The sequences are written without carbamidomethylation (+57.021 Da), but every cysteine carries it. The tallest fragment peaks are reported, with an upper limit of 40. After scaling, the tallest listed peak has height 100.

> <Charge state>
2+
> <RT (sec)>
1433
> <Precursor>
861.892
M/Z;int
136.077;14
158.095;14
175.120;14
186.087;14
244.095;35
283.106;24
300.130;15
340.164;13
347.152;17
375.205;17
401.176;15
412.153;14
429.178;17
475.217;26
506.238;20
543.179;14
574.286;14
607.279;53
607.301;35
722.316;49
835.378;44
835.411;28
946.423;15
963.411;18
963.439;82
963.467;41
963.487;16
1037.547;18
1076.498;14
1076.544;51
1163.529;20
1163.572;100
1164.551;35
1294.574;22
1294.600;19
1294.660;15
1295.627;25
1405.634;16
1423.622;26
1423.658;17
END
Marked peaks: a2 (158.095), y1 (175.120), b2 (186.087), int(NE) (244.095), b3-NH3 (283.106), b3 (300.130), y3 (375.205), a4 (401.176), b4-NH3 (412.153), b4 (429.178), y4 (506.238), b5-NH3 (543.179), y5 (607.279), y6 (722.316), y7 (835.411), y8-NH3 (946.423), y8 (963.467), y9 (1076.544), y10 (1163.572), y11 (1294.600), y12-H2O (1405.634), y12 (1423.658)
Proposed sequence: NANEMSIQLDTMAER
Conf.: almost certain
Competing matches: n/a
Formula: C68H115N21O27S2 | Theoretical neutral mass: 1721.7713 Da | Explained intensity: 57% | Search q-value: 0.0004 | Precursor neutral mass: 1721.769 Da | Residues whose order the peaks leave open: N1-A2, A13-E14

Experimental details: The sample material stems from Taenia hydatigena. The study compares the proteomes of two parts of the larval cyst (Cysticercus tenuicollis) of the canine tapeworm Taenia hydatigena: the scolex (CS) and the cyst without the scolex (CWS). The cysts were collected from the mesentery of slaughtered sheep and profiled by label-free LC-MS/MS, with selected proteins validated by Western blotting. Cyst parts ground in liquid nitrogen with protease inhibitors, centrifuged, filtered; SDS-PAGE, gel bands in-gel digested; nanoLC-MS/MS on LTQ Orbitrap Velos, DDA top 8, HCD; Mascot search against Taenia solium database, iBAQ label-free quantification. Proteins were digested with trypsin.